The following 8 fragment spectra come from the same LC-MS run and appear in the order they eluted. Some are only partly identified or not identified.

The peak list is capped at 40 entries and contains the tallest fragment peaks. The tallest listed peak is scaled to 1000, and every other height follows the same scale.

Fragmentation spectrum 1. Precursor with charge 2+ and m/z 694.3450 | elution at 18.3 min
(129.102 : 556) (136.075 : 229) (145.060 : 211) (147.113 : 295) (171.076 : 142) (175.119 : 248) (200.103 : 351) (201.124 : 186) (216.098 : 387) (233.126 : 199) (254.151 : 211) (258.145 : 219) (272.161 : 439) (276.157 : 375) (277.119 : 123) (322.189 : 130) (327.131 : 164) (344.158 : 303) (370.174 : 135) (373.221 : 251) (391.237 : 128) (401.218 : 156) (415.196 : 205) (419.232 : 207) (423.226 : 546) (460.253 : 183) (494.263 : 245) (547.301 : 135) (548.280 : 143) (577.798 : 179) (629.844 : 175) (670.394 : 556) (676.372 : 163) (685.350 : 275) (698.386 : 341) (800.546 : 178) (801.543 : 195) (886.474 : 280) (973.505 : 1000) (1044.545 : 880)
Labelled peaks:
175.119	y1 +R
373.221	y3 +PT
460.253	y4 +S
670.394	y6 +PL
886.474	y8 +S(fo)T
973.505	y9 +S
1044.545	y10 +A
145.060	b2 +SG
216.098	b3 +A
344.158	b4 +Q
415.196	b5 +A
577.798	y11-18^2
327.131	b4-17
685.350	p-18^2
200.103	internal AQ
201.124	internal LS
Putative IDs:
* SGAQASS(fo)TPLSPTR [about even]
* SGAQASST(fo)PLSPTR [less likely]

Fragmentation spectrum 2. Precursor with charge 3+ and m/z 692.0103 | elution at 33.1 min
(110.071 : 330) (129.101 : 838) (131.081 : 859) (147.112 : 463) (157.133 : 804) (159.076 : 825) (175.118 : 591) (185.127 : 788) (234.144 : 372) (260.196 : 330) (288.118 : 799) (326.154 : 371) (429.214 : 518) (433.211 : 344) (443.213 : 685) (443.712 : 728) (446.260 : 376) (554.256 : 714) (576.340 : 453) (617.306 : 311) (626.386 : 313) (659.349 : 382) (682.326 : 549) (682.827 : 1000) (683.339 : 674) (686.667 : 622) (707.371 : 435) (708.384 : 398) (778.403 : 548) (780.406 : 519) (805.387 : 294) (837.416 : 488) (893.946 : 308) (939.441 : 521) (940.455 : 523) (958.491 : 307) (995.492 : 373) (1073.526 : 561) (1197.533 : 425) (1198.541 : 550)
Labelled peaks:
147.112	y1 +K
234.144	y2 +S
576.340	y5 +IQT
707.371	y6 +M
778.403	y7 +A
837.416	y15^2
893.946	y16^2 +L
159.076	b2 +SA
288.118	b3 +E
129.101	y1-18
131.081	a2
Putative IDs:
* SAELNKEVSTNTAMIQTSK, carrying a sodium ion in place of a proton (+21.982 Da) at an undetermined site [about even]

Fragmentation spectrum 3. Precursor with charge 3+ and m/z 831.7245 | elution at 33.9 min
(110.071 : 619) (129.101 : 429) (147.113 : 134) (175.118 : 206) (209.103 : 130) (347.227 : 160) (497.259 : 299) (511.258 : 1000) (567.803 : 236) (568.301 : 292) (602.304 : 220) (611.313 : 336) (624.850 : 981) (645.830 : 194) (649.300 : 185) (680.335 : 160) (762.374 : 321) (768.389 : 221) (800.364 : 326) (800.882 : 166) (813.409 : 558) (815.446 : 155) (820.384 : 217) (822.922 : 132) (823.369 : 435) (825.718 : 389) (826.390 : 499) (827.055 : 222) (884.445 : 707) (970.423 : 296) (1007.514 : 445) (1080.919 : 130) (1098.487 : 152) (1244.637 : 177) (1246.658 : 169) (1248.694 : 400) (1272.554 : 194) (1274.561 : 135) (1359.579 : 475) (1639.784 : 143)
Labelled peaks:
175.118	y1 +R
649.300	y6
823.369	y8 +SS
970.423	y9 +F
1098.487	y10 +Q
1272.554	y12 +SS
1359.579	y13 +S
813.409	b7
884.445	b8 +A
511.258	b9^2 +H
567.803	b10^2 +L
611.313	b11^2 +S
762.374	b14^2 +SSQ
602.304	b11-18^2
645.830	b12-18^2
825.718	p-18^3
209.103	internal AH
110.071	H immonium
568.301	b10^2 isotope
Putative IDs:
* RLLEGEDAHLSSSQFSSGS(fo)QSSR [less likely]
* RLLEGEDAHLSSSQFSSGSQS(fo)SR [less likely]
* RLLEGEDAHLSSSQFSSGSQSS(fo)R [less likely]

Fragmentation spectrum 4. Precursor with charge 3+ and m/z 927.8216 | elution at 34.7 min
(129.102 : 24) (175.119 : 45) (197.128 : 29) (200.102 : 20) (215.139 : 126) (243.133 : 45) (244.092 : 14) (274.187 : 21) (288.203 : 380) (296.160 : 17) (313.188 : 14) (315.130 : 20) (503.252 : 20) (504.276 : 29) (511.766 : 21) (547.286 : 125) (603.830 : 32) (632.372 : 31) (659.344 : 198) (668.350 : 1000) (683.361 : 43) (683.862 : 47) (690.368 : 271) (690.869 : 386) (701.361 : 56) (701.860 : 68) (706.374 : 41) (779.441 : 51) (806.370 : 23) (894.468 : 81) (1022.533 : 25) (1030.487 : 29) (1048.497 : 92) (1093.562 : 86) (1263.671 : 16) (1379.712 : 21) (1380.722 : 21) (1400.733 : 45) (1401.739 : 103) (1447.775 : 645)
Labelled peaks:
175.119	y1 +R
1093.562	y11
547.286	y11^2
603.830	y12^2 +L
1263.671	y13 +G
1447.775	y15 +AL
1030.487	b10
200.102	internal AGA
313.188	internal LAGA
Putative IDs:
* AAC[+71.0371]C[+71.0371]LAGARARFALGLSGGSLVSM[+15.9949]LAR isolated at M+1 [about even]

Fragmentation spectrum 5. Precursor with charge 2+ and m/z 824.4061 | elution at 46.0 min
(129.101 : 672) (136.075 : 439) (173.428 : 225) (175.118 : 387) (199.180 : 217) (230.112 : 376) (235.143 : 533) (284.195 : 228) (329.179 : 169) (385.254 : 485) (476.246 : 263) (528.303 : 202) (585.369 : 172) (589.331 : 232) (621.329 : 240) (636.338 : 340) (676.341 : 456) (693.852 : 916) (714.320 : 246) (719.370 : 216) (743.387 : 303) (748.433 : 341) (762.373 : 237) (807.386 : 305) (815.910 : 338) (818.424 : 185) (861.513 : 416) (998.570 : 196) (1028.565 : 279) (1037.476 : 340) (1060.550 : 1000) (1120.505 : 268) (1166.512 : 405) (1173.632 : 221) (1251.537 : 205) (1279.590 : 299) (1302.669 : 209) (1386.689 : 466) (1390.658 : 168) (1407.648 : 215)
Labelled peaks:
175.118	y1 +R
762.373	y7
1120.505	y10 +N(deam)NE
1251.537	y11 +M
284.195	b3 +LIG
199.180	a2
Putative IDs:
* LIGLMN(deam)NEAAQESTR [less likely]
* LIGLMNN(deam)EAAQESTR [less likely]

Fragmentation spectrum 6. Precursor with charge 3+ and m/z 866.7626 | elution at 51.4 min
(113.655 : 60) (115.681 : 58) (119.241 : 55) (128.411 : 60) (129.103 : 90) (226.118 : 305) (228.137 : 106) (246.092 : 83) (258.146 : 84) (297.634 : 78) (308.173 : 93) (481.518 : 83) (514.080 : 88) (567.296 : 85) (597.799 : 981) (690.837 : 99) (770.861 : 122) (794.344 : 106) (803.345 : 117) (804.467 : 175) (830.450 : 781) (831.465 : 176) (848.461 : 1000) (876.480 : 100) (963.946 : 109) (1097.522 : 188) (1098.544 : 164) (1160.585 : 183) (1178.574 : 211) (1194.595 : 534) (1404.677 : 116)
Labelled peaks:
1404.677	y11
1178.574	y21^2
1194.595	b12
597.799	b12^2
690.837	b13^2 +W
129.103	y1-18
226.118	b2-17
Putative IDs:
* KNRPPGAADN(deam)TAWAVM(ox)TPQELWK [less likely]
* LGHPEALSAGTGSPQPPSFTYAQQR isolated at M+1 [less likely]
* KN(deam)RPPGAADNTAWAVM(ox)TPQELWK [less likely]

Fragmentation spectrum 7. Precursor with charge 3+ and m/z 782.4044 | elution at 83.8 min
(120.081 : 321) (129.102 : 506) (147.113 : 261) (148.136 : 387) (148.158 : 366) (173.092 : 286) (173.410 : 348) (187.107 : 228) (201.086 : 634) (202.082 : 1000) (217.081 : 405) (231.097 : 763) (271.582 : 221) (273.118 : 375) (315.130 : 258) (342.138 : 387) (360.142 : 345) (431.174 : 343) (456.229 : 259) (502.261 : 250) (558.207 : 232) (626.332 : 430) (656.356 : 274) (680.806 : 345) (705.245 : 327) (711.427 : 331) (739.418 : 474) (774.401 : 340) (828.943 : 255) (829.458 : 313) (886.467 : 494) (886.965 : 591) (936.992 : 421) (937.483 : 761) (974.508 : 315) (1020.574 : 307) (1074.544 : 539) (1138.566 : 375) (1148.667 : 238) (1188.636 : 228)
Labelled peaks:
147.113	y1 +K
1188.636	y10
829.458	y14^2
886.467	y15^2 +N
936.992	y16^2 +T
202.082	b2 +SN
273.118	b3 +A
129.102	y1-18
342.138	b4-18
886.965	y15^2 isotope
Putative IDs:
* SNASLTNNQNLIQSLKEDLN(deam)K [about even]
* SNASLTN(deam)NQNLIQSLKEDLNK [less likely]
* SNASLTNNQNLIQ(deam)SLKEDLNK [less likely]

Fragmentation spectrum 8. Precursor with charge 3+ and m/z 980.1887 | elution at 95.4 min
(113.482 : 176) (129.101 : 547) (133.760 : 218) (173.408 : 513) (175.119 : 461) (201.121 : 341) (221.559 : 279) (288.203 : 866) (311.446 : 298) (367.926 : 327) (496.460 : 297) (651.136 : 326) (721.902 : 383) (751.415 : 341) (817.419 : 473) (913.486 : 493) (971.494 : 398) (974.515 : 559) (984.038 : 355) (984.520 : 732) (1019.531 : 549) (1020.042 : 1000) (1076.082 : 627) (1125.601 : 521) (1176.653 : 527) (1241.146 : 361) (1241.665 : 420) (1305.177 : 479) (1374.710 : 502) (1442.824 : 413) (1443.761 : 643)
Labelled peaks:
175.119	y1 +R
288.203	y2 +L
817.419	y7
984.038	y18^2
1019.531	y19^2 +A
1076.082	y20^2 +L
1125.601	y21^2 +V
1305.177	y24^2 +EET
201.121	b2 +LS
913.486	y8-17
1020.042	y19^2 isotope
Putative IDs:
* LSKEETVLATVQALQTASHLSQQADLR isolated at M+1 [more likely than not]

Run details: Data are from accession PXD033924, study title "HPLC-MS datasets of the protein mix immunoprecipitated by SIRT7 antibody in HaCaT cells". Organism(s): Homo sapiens. The study asks which proteins interact with the deacetylase SIRT7 in human keratinocytes, as part of work on how resveratrol protects skin from radiation injury. SIRT7 was immunoprecipitated from HaCaT cells without irradiation or after 8 Gy X-ray irradiation, and the co-precipitated proteins were identified by LC-MS/MS. Sample details: strain: HaCaT; material: keratinocyte cell lysate; medium: DMEM with 10% fetal bovine serum. Enzyme: trypsin. The instrument was Orbitrap Fusion, and the fragmentation method was HCD.